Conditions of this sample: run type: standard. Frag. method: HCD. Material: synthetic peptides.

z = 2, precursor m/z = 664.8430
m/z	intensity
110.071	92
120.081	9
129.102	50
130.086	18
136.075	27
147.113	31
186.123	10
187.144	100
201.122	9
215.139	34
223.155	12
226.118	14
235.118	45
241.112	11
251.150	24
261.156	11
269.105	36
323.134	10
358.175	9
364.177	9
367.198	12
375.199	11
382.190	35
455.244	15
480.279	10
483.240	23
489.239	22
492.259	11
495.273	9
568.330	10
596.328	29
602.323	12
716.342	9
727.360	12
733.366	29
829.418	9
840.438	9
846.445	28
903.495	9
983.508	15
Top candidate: TIMHLMINNNK, high
Theoretical neutral mass: 1327.6741 Da
Mass error: -2.0 ppm
Intensity explained: 81%
Neutral mass: 1327.671 Da
Stretches of unproven order: T1-I2
Annotation: 187.144 (a2); 110.071 (imm. H); 129.102 (y1-H2O); 269.105 (internal MH); 382.190 (internal IMH); 215.139 (b2); 147.113 (y1); 733.366 (y6); 596.328 (b5); 846.445 (y7); 251.150 (internal HL); 483.240 (b4); 489.239 (y4); 130.086 (y1-NH3); 983.508 (y8); 455.244 (a4); 727.360 (b6); 602.323 (y5); 223.155 (internal HL-CO); 241.112 (internal MH-CO); 261.156 (y2); 375.199 (y3); 492.259 (y8++); 568.330 (a5); 716.342 (y6-NH3); 840.438 (b7); 829.418 (y7-NH3); 358.175 (y3-NH3); 495.273 (internal IMHL)